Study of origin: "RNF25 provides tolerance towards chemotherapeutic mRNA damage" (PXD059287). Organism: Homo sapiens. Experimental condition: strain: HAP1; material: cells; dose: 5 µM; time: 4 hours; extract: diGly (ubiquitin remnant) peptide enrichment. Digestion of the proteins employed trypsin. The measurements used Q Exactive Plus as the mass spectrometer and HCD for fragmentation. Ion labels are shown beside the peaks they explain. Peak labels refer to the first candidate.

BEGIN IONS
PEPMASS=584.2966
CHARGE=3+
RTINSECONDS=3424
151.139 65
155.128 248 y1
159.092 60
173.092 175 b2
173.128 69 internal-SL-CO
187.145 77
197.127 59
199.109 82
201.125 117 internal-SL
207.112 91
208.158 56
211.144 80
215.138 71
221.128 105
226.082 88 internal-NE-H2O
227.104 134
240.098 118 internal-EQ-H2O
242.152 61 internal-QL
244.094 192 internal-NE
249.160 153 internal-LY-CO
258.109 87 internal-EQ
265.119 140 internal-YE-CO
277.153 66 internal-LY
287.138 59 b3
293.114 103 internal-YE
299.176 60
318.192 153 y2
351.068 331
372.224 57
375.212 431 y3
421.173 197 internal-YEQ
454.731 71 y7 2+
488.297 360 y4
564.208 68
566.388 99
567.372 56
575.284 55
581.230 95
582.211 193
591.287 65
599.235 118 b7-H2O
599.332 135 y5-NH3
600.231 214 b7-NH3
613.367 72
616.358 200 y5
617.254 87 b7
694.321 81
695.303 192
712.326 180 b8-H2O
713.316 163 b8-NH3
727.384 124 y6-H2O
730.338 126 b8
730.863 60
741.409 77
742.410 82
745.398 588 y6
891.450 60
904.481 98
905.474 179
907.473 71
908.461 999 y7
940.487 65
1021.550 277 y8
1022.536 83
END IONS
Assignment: TANEGGSLLYEQLGYK[Label:13C(6)15N(2)] [0.99]
Modified residues: a heavy SILAC label on K16 | Chemical formula: C71[13C]6H119N17[15N]2O27 | Monoisotopic mass: 1749.8665 Da | Cleavages seen: 11 of 15 | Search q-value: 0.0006 | Taxon: Homo sapiens | Measured neutral mass: 1749.868 Da